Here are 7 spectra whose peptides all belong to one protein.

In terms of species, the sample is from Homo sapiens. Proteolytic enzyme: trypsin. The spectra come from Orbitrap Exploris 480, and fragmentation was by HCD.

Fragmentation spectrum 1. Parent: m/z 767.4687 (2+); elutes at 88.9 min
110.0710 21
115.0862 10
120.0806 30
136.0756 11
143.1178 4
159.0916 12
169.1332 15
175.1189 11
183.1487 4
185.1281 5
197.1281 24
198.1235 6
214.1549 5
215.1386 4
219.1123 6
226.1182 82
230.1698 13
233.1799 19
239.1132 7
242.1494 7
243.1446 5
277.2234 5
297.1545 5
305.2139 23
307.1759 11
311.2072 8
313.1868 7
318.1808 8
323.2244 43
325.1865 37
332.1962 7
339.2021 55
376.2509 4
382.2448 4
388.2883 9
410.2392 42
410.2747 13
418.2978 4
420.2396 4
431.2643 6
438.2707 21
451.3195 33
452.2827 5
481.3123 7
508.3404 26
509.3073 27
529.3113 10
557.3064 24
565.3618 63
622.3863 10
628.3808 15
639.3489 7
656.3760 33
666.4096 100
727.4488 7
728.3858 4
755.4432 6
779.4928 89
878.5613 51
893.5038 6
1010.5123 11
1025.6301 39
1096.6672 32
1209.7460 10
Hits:
#1 VPQIAFVITGGK[+304.2071] - secure
Assigned peaks: 120.0806 -> imm. F; 169.1332 -> a(2); 185.1281 -> int. IA; 197.1281 -> b(2); 198.1235 -> int. PQ-CO; 214.1549 -> int. QI-CO; 215.1386 -> int. IT; 219.1123 -> int. AF; 226.1182 -> int. PQ; 242.1494 -> int. QI; 305.2139 -> tag ion; 307.1759 -> b(3)-H2O; 313.1868 -> int. QIA; 318.1808 -> int. AFV; 325.1865 -> b(3); 332.1962 -> int. IAF; 339.2021 -> int. PQI; 410.2392 -> int. PQIA; 410.2747 -> a(4); 431.2643 -> int. IAFV; 438.2707 -> b(4); 451.3195 -> y(1); 481.3123 -> a(5); 508.3404 -> y(2); 509.3073 -> b(5); 557.3064 -> int. PQIAF; 565.3618 -> y(3); 628.3808 -> a(6); 639.3489 -> b(6)-NH3; 656.3760 -> b(6); 666.4096 -> y(4); 727.4488 -> a(7); 755.4432 -> b(7); 779.4928 -> y(5); 878.5613 -> y(6); 1025.6301 -> y(7); 1096.6672 -> y(8); 1209.7460 -> y(9)

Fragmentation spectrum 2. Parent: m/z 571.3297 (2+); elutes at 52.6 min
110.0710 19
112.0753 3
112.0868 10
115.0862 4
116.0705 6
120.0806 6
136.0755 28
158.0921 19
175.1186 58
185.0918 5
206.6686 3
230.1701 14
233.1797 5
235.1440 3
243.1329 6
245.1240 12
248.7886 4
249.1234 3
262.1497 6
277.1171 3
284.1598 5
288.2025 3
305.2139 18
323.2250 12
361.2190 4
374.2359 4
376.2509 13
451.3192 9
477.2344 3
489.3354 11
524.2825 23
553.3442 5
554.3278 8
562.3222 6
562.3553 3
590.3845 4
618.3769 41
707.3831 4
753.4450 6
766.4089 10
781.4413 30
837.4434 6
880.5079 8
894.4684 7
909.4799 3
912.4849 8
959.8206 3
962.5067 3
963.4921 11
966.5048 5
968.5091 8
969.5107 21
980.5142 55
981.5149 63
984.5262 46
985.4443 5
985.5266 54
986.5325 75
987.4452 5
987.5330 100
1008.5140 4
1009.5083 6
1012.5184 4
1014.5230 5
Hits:
#1 [+304.2071]-ALEYVSR - secure
Assigned peaks: 112.0868 -> imm. R-NH3; 136.0755 -> imm. Y; 158.0921 -> y(1)-NH3; 175.1186 -> y(1); 245.1240 -> y(2)-NH3; 262.1497 -> y(2); 305.2139 -> tag ion; 361.2190 -> y(3); 376.2509 -> b(1); 489.3354 -> b(2); 524.2825 -> y(4); 562.3222 -> precursor-H2O^2; 590.3845 -> a(3); 618.3769 -> b(3); 753.4450 -> a(4); 766.4089 -> y(6); 781.4413 -> b(4); 880.5079 -> b(5)

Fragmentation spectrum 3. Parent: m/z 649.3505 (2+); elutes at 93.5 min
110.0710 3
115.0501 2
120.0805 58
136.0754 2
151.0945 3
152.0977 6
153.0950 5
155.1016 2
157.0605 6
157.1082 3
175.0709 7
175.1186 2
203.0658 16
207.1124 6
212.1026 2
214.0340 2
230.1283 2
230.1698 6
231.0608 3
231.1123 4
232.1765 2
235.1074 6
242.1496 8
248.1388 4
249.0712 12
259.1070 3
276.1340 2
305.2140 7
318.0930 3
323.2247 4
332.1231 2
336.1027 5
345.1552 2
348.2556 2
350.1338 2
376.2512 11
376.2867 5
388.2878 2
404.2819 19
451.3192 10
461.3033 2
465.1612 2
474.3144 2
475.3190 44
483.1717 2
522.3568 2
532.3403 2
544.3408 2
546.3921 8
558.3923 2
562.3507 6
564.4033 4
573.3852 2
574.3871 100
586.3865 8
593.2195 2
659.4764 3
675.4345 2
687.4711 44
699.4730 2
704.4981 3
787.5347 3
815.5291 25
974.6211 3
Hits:
#1 [+304.2071]-VAVIQFSDD - secure
Assigned peaks: 120.0805 -> imm. F; 175.0709 -> int. SD-CO; 203.0658 -> int. SD; 207.1124 -> int. FS-CO; 231.0608 -> y(2)-H2O; 235.1074 -> int. FS; 242.1496 -> int. IQ; 248.1388 -> int. QF-CO; 249.0712 -> y(2); 276.1340 -> int. QF; 305.2140 -> tag ion; 318.0930 -> y(3)-H2O; 332.1231 -> int. FSD-H2O; 336.1027 -> y(3); 350.1338 -> int. FSD; 376.2867 -> a(1); 404.2819 -> b(1); 465.1612 -> y(4)-H2O; 475.3190 -> b(2); 483.1717 -> y(4); 546.3921 -> a(3); 574.3871 -> b(3); 593.2195 -> y(5)-H2O; 659.4764 -> a(4); 687.4711 -> b(4); 787.5347 -> a(5); 815.5291 -> b(5)

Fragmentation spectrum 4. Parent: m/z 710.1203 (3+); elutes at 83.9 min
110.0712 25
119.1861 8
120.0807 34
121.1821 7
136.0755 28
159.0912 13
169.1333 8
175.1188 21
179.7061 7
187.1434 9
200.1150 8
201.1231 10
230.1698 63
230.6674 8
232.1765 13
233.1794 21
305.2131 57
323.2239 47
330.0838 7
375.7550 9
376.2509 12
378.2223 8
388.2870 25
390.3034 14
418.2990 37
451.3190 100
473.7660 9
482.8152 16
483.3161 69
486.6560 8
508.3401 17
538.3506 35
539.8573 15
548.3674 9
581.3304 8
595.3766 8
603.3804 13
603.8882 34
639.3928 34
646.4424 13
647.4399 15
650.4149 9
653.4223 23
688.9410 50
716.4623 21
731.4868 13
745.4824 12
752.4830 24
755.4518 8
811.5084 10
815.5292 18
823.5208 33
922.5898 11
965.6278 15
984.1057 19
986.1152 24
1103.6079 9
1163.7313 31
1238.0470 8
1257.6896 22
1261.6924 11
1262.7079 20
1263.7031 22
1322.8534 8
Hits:
#1 [+304.2071]-IK[+304.2071]N[+0.9840]LQVALTSK[+304.2071] - secure
Assigned peaks: 305.2131 -> tag ion; 390.3034 -> a(1); 418.2990 -> b(1); 451.3190 -> y(1); 483.3161 -> b(3)^2; 538.3506 -> y(2); 539.8573 -> b(4)^2; 595.3766 -> b(5)-NH3^2; 603.8882 -> b(5)^2; 639.3928 -> y(3); 653.4223 -> b(6)^2; 688.9410 -> b(7)^2; 745.4824 -> b(8)^2; 752.4830 -> y(4); 823.5208 -> y(5); 922.5898 -> y(6); 965.6278 -> b(3); 1163.7313 -> y(8)

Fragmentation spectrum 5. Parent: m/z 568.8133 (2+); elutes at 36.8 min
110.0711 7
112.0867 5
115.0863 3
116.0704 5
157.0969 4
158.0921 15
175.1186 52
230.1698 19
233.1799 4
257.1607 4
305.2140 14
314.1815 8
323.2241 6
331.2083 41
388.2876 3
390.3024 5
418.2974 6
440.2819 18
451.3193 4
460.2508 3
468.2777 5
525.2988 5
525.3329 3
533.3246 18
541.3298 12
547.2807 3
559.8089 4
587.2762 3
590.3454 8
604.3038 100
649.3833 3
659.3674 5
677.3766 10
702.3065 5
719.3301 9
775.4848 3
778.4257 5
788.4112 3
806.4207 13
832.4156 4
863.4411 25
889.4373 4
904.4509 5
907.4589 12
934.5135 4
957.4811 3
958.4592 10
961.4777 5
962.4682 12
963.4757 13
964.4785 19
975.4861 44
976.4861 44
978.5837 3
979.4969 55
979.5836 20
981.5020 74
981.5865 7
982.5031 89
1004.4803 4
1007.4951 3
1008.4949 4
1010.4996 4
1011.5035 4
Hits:
#1 [+304.2071]-LDGSEGVR - secure
Assigned peaks: 112.0867 -> imm. R-NH3; 158.0921 -> y(1)-NH3; 175.1186 -> y(1); 257.1607 -> y(2)-NH3; 305.2140 -> tag ion; 314.1815 -> y(3)-NH3; 331.2083 -> y(3); 390.3024 -> a(1); 418.2974 -> b(1); 460.2508 -> y(4); 533.3246 -> b(2); 547.2807 -> y(5); 559.8089 -> precursor-H2O^2; 587.2762 -> y(6)-NH3; 590.3454 -> b(3); 604.3038 -> y(6); 649.3833 -> a(4); 659.3674 -> b(4)-H2O; 677.3766 -> b(4); 702.3065 -> y(7)-NH3; 719.3301 -> y(7); 778.4257 -> a(5); 788.4112 -> b(5)-H2O; 806.4207 -> b(5); 863.4411 -> b(6)

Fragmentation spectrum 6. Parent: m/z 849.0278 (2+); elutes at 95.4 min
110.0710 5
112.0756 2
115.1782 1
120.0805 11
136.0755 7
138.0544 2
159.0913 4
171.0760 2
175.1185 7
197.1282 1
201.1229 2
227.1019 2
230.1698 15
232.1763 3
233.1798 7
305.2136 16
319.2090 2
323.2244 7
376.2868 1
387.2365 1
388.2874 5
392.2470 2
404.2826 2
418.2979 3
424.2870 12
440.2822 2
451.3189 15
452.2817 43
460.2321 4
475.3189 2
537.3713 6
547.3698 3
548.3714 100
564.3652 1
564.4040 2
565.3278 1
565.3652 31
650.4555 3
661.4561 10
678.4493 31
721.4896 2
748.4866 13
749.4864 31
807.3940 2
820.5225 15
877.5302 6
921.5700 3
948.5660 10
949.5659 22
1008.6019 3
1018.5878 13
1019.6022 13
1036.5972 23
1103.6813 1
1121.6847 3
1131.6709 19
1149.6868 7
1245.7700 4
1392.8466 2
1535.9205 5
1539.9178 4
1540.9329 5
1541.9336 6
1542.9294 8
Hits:
#1 [+304.2071]-FILAAESLPK[+304.2071] - secure
Assigned peaks: 120.0805 -> imm. F; 201.1229 -> int. SL; 305.2136 -> tag ion; 424.2870 -> a(1); 451.3189 -> y(1); 452.2817 -> b(1); 537.3713 -> a(2); 548.3714 -> y(2); 565.3652 -> b(2); 650.4555 -> a(3); 661.4561 -> y(3); 678.4493 -> b(3); 721.4896 -> a(4); 748.4866 -> y(4); 749.4864 -> b(4); 820.5225 -> b(5); 877.5302 -> y(5); 921.5700 -> a(6); 948.5660 -> y(6); 949.5659 -> b(6); 1008.6019 -> a(7); 1018.5878 -> b(7)-H2O; 1019.6022 -> y(7); 1036.5972 -> b(7); 1121.6847 -> a(8); 1131.6709 -> b(8)-H2O; 1149.6868 -> b(8); 1245.7700 -> y(9)

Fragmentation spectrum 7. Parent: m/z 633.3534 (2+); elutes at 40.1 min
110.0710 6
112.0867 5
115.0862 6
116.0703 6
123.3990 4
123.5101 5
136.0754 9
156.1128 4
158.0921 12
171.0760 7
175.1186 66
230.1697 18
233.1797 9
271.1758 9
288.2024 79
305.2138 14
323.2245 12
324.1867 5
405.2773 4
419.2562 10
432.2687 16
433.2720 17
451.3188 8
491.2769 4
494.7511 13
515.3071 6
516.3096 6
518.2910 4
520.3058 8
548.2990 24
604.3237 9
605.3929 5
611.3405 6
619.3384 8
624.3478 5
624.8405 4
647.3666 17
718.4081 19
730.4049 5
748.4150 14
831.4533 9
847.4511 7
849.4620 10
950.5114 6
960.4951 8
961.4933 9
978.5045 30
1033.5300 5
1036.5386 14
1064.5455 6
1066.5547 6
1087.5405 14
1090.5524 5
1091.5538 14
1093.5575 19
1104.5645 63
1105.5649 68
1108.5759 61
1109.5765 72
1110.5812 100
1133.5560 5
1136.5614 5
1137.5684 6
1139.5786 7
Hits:
#1 [+304.2071]-NEVTTEIR - secure
Assigned peaks: 112.0867 -> imm. R-NH3; 158.0921 -> y(1)-NH3; 175.1186 -> y(1); 271.1758 -> y(2)-NH3; 288.2024 -> y(2); 305.2138 -> tag ion; 419.2562 -> b(1); 518.2910 -> y(4); 520.3058 -> a(2); 548.2990 -> b(2); 619.3384 -> y(5); 624.3478 -> precursor-H2O^2; 624.8405 -> precursor-NH3^2; 647.3666 -> b(3); 718.4081 -> y(6); 730.4049 -> b(4)-H2O; 748.4150 -> b(4); 831.4533 -> b(5)-H2O; 847.4511 -> y(7); 849.4620 -> b(5); 950.5114 -> a(6); 960.4951 -> b(6)-H2O; 961.4933 -> b(6)-H2O 13C; 978.5045 -> b(6)

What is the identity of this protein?
Collagen alpha-3(VI) chain (COL6A3, P12111).